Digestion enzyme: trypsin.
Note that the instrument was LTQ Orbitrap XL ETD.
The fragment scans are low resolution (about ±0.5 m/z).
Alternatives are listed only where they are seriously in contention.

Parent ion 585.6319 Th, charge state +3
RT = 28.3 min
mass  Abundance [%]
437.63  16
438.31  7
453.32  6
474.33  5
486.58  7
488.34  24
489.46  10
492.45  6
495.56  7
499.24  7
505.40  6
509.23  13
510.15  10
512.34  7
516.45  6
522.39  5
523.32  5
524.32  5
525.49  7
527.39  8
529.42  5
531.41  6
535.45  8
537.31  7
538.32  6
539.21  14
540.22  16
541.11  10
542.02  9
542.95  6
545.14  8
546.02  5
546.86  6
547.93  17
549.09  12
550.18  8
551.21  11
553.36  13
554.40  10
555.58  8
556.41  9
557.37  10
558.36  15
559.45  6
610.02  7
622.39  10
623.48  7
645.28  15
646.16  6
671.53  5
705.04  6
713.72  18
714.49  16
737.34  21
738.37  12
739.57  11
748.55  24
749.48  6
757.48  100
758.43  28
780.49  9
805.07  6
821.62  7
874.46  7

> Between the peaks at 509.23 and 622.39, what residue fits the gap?
They sit 113.16 apart, and that matches leucine or isoleucine (L/I) (residue mass 113.08).

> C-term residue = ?
Lysine, K.

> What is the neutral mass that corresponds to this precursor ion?
Mass (neutral) 1753.874 Da, computed as (m/z − 1.00728) × 3.

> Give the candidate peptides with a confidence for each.
- LKSHANETHDIFGTGK | 0.99

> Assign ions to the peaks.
[(509.23, "y5"), (622.39, "y6"), (737.34, "y7"), (874.46, "y8"), (437.63, "y8 2+"), (488.34, "y9 2+"), (645.28, "y12 2+"), (713.72, "y13 2+"), (757.48, "y14 2+"), (537.31, "b5"), (780.49, "b7"), (738.37, "y7 13C")]